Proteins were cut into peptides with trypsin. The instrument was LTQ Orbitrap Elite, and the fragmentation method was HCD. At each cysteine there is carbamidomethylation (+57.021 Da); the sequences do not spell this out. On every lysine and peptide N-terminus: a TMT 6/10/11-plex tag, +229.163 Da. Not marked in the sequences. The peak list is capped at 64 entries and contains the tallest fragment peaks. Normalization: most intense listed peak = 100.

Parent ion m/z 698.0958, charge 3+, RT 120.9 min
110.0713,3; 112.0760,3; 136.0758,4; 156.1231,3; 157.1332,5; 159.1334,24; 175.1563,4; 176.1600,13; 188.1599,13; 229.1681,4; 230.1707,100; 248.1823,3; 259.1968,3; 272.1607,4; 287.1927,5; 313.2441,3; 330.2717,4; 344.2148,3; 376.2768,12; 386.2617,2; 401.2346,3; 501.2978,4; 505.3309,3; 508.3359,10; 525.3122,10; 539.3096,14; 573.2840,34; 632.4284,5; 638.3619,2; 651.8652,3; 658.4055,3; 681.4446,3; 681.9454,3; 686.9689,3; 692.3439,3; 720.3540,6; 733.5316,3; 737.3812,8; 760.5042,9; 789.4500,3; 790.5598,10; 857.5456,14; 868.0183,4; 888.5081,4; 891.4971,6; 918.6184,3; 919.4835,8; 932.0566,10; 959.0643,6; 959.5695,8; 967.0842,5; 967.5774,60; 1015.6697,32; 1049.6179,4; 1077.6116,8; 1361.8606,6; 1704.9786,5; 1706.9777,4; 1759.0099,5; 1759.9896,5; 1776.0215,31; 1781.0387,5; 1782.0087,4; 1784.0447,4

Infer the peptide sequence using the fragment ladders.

At charge 3+, a precursor m/z of 698.0958 gives a neutral mass of 2091.266 Da.

We read the y series from the C-terminus, starting from water plus a proton (19.018):
y1 376.2768: +357.2590 = K(+229.16)
y2 733.5316: +357.2548 = K(+229.16)
y3 790.5598: +57.0282 = G
y4 918.6184: +128.0586 = Q
y5 1015.6697: +97.0513 = P
Difference between MH+ and the last y ion: 1076.60 = an open gap

Beginning at a proton (1.007), read the b ions from the N-terminus:
b1 287.1927: +286.1854 = G with the terminal +229.16
b2 344.2148: +57.0221 = G
b3 401.2346: +57.0198 = G
b5 573.2840: +172.0494 = perhaps D + G (order unknown)
b6 720.3540: +147.0700 = F
b7 1077.6116: +357.2576 = K(+229.16)

That gives GGG[172.0494]FKPQGKK; these steps do not settle the rest.

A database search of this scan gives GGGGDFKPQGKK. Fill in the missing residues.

172.0494 = GD (calculated 172.048)
Calculated mass 2091.261 Da; observed 2091.266 Da.

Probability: 0.99
Peak labels: 230.1707 is tag ion | 573.2840 is b5 | 1015.6697 is y5 | 539.3096 is b7^2 | 376.2768 is y1 | 508.3359 is y5^2 | 790.5598 is y3 | 760.5042 is y7^2 | 1077.6116 is b7 | 720.3540 is b6 | 287.1927 is b1 | 1049.6179 is a7 | 918.6184 is y4 | 401.2346 is b3 | 686.9689 is y6^2 | 344.2148 is b2 | 733.5316 is y2 | 259.1968 is a1 | 651.8652 is b9^2